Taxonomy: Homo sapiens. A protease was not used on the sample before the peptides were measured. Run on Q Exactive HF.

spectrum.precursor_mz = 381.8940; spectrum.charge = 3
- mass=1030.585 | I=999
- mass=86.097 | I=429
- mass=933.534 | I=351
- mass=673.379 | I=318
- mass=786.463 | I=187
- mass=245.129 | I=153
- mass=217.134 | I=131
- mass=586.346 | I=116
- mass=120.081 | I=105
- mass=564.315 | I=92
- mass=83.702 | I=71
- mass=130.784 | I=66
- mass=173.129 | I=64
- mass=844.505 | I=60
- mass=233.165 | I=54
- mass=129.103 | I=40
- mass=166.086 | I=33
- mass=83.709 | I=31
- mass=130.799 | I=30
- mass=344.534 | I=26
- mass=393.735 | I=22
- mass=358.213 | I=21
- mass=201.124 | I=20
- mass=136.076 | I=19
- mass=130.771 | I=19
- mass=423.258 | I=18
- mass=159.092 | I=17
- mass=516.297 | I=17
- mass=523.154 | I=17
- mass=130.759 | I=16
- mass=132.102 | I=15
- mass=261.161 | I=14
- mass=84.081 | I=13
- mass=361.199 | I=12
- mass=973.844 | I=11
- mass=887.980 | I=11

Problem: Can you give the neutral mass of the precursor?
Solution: From (m/z − 1.00728) × 3 we get 1142.660 Da.

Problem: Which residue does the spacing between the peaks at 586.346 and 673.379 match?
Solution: The gap amounts to 87.033; the matching residue is serine (S) at residue mass 87.032.

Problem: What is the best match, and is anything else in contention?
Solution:
* IPFISPKRW (confident, 99%)

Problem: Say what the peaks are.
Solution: 84.081 is immonium K-NH3 | 86.097 is immonium L/I | 120.081 is immonium F | 159.092 is immonium W | 173.129 is int(IS-CO) | 201.124 is int(IS) | 217.134 is int(PF-CO) | 233.165 is int(FI-CO) | 245.129 is int(PF) | 261.161 is int(FI) | 358.213 is b3 | 361.199 is y2 | 393.735 is y6 2+ | 586.346 is y4 | 673.379 is y5 | 786.463 is y6 | 933.534 is y7 | 1030.585 is y8

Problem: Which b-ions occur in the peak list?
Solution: b3.